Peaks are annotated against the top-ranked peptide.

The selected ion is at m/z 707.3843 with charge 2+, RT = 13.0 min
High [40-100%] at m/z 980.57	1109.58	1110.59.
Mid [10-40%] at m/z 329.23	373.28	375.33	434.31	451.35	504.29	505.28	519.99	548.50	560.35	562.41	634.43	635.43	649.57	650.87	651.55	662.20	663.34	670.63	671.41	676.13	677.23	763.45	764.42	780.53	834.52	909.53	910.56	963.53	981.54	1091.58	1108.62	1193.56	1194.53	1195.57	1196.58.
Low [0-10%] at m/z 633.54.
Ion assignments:
- 451.35: y1
- 651.55: y3
- 780.53: y4
- 909.53: y5
- 980.57: y6
- 434.31: b1
- 505.28: b2
- 634.43: b3
- 763.45: b4
- 834.52: b5
- 963.53: b6
- 562.41: y2-H2O
- 633.54: y3-H2O
- 635.43: b3 isotope
- 764.42: b4 isotope
- 910.56: y5 isotope
- 981.54: y6 isotope
Suggested sequence: (itraq8)-EAEEAEK(itraq8)
Confidence: 0.99
Alternative assignments: none in contention
Formula: C46[13C]14H100N14[15N]2O22
Calculated mass: 1412.7608 Da
Precursor mass error: -4.8 ppm
Share of listed intensity explained: 46%
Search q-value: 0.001
Precursor neutral mass: 1412.754 Da
Residues the ladder does not order: none

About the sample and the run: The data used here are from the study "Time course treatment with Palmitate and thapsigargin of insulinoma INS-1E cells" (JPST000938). The sample material stems from Rattus rattus. The sample: material: INS-1E insulinoma cells; strain: INS-1E. Cleavage enzyme: trypsin. Note that the data were acquired on LTQ Orbitrap Velos with CID fragmentation. Expect fragment mass errors of up to 0.5 m/z.